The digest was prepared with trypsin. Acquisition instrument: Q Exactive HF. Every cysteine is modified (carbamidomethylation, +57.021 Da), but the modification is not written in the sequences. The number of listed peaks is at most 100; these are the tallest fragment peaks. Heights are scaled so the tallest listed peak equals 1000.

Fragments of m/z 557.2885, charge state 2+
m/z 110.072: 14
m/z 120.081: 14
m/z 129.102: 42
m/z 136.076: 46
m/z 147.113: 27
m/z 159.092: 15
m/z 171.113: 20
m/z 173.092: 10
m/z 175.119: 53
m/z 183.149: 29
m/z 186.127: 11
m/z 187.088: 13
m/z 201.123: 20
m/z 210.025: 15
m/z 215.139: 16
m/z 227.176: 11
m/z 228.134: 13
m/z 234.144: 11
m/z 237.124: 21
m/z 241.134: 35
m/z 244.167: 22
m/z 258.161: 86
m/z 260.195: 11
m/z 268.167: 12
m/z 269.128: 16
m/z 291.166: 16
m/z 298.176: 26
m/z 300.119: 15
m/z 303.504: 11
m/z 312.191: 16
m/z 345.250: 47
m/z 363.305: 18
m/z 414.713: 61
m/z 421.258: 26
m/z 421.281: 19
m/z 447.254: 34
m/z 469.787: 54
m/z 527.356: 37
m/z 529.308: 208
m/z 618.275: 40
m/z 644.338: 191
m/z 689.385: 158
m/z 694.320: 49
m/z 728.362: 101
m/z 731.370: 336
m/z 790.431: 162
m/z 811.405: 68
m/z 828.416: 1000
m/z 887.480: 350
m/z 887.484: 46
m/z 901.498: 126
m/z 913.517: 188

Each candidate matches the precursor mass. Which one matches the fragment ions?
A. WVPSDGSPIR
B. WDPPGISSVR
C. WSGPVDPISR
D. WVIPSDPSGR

Answer A: WVPSDGSPIR. Count of matched b and y ions: 6 for A, 1 for B, 1 for C and 4 for D.

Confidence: 0.99
Peak annotations:
mz,ion
159.09,W immonium
175.12,y1
258.16,a2
298.18,int SPI
300.12,int PSD
414.71,y8++
529.31,y5
644.34,y6
731.37,y7
811.41,y8-NH3
828.42,y8
Probably mixed in: IIPTLEGSGVK [z=2] - y1 147.11, b2 227.18, y5 447.25, y7 689.39, y8 790.43, y9 887.48